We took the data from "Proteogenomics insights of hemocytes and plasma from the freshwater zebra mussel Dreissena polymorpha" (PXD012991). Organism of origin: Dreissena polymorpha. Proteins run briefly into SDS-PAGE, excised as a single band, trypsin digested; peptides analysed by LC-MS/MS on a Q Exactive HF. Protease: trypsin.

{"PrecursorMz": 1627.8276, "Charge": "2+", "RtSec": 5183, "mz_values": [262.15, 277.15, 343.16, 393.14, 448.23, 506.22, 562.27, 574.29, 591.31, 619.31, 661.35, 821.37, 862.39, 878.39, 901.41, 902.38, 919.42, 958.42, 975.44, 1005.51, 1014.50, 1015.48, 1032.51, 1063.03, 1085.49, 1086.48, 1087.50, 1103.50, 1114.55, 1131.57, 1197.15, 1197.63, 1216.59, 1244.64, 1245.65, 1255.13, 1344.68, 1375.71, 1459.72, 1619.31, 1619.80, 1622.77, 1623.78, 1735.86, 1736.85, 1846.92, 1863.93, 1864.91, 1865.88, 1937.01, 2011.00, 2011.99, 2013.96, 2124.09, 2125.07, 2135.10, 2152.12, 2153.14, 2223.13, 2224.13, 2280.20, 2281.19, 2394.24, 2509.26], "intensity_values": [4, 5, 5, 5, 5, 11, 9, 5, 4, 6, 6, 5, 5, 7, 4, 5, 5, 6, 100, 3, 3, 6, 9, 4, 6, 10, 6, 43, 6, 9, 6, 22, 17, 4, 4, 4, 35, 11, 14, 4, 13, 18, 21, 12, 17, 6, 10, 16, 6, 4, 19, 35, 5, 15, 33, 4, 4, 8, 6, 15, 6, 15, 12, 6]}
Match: LYNDLQDGLVIFQLYDKIQPGC(+57.02)VNWSR
Conf.: high, 99%
Formula: C148H224N38O43S; Calculated mass: 3253.6230 Da; Precursor error: +5.4 ppm; Source protein: Calponin-homology (CH) domain-containing protein (DPMN_006175, A0A9D4RUM4); Protein positions: 13-39; Observed mass: 3253.641 Da; Stretches of unproven order: L1-Y2, N3-D4, Q6-D7, S26-R27
Assigned peaks: 262.15 = y2 | 277.15 = b2 | 343.16 = internal NDL | 393.14 = internal YND | 448.23 = y3 | 506.22 = b4 | 562.27 = y4 | 591.31 = a5 | 619.31 = b5 | 661.35 = y5 | 821.37 = y6 | 862.39 = b7 | 878.39 = y7 | 901.41 = b8-H2O | 902.38 = b8-NH3 | 919.42 = b8 | 958.42 = y8-NH3 | 975.44 = y8 | 1014.50 = b9-H2O | 1015.48 = b9-NH3 | 1032.51 = b9 | 1085.49 = y9-H2O | 1086.48 = y9-NH3 | 1103.50 = y9 | 1114.55 = b10-NH3 | 1131.57 = b10 | 1216.59 = y10 | 1244.64 = b11 | 1245.65 = y21-H2O 2+ | 1344.68 = y11 | 1459.72 = y12 | 1619.31 = p-NH3 2+ | 1619.80 = p-NH3 2+ iso1 | 1622.77 = y13 | 1623.78 = y13 iso1 | 1735.86 = y14 | 1736.85 = y14 iso1 | 1846.92 = y15-NH3 | 1863.93 = y15 | 2011.00 = y16 | 2011.99 = y16 iso1 | 2124.09 = y17 | 2135.10 = b18-NH3 | 2152.12 = b18 | 2223.13 = y18 | 2224.13 = y18 iso1 | 2280.20 = b19 | 2281.19 = b19 iso1